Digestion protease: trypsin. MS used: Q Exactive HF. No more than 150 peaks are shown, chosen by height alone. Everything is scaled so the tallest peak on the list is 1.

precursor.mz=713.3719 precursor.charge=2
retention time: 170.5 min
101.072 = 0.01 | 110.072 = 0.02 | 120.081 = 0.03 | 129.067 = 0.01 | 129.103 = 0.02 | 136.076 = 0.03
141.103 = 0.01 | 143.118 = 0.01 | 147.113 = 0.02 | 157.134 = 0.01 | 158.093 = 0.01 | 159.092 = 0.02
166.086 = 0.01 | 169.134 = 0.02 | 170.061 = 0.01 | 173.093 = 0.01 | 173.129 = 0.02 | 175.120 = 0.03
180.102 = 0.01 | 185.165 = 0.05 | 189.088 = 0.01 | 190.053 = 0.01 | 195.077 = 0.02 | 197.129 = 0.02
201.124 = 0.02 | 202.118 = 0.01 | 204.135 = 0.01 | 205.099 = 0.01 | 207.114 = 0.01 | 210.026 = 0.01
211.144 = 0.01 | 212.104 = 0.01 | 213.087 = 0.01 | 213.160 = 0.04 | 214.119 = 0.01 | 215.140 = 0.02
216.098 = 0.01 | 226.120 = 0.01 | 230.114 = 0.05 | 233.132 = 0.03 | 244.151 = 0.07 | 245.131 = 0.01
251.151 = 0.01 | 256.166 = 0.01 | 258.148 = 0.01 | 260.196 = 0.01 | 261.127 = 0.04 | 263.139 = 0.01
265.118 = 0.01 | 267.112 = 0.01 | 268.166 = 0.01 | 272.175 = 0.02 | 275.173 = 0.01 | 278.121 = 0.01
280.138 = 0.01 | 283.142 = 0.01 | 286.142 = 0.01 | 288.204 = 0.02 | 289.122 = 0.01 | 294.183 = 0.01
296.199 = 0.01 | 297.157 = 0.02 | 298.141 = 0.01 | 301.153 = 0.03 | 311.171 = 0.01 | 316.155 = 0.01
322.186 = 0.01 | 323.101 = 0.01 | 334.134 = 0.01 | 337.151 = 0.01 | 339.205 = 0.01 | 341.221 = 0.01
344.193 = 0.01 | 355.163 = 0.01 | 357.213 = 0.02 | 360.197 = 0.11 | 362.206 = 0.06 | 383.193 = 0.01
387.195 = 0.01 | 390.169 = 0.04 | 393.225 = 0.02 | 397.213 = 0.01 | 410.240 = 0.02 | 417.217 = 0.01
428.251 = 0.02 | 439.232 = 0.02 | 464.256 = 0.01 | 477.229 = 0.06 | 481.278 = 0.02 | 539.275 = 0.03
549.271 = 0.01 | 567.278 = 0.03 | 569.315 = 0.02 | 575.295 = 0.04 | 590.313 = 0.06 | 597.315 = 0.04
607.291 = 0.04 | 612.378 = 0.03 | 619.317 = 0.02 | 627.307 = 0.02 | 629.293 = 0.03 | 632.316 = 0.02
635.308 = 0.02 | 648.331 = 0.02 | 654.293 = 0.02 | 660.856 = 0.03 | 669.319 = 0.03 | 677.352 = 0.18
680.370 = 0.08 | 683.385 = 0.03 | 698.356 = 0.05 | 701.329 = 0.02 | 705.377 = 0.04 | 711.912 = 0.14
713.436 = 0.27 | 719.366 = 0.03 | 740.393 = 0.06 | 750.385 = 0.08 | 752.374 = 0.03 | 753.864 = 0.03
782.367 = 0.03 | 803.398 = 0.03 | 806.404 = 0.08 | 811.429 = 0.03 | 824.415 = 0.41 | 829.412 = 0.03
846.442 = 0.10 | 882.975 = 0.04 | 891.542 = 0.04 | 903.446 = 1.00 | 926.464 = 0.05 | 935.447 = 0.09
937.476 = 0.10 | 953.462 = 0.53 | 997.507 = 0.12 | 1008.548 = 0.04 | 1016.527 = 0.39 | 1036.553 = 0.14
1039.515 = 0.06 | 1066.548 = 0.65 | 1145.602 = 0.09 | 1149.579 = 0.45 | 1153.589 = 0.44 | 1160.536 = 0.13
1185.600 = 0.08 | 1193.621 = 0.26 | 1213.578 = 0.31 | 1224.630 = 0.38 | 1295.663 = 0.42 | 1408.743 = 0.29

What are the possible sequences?
VIM(+15.99)LEFSLDSAGK (confidence 99%)

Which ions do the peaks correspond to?
120.081	immonium F
129.103	y1-H2O
147.113	y1
185.165	a2
204.135	y2
213.160	b2
216.098	internal SAG
258.148	y3-NH3
275.173	y3
296.199	b3-CH4SO
344.193	y4-H2O
360.197	b3
362.206	y4
390.169	internal M(+15.99)LE
477.229	y5
575.295	y11-CH4SO^2
590.313	y6
607.291	y11^2
677.352	y7
806.404	y8-H2O
824.415	y8
935.447	y9-H2O
953.462	y9
1066.548	y10
1149.579	y11-CH4SO
1213.578	y11

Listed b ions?
b2 and b3.

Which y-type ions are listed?
y1, y2, y3, y4, y5, y6, y7, y8, y9, y10 and y11.

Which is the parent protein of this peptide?
Immune mapped protein 2 N-terminal domain-containing protein (BN1205_078940, B6KAN6, Toxoplasma gondii), residues 205 to 217.